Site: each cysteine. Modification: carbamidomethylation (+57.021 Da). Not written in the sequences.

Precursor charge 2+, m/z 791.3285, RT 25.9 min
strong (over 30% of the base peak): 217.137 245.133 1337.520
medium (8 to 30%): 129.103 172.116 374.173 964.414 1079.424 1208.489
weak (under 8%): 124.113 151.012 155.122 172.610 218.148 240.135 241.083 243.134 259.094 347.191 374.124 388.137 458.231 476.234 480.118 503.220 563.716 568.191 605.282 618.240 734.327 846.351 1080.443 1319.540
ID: MIEEDTEEEEEKA
Confidence: 99%
Modified residues: none; Elemental formula: C63H100N14O31S; Calculated mass: 1580.6400 Da; Source protein: Complexin-3 (CPLX3, Q8WVH0); Protein positions: 108-120; Organism: Homo sapiens; Observed mass: 1580.642 Da
Identified fragments: 218.148 y2; 347.191 y3; 476.234 y4; 605.282 y5; 734.327 y6; 964.414 y8; 1079.424 y9; 1208.489 y10; 1337.520 y11; 245.133 b2; 374.173 b3; 503.220 b4; 618.240 b5; 458.231 y4-H2O; 846.351 y7-NH3; 217.137 a2; 241.083 int. EE-H2O; 243.134 int. IE; 259.094 int. EE; 388.137 int. EEE

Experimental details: The sample was taken from Homo sapiens. Tandem mass spectra were obtained by HCD.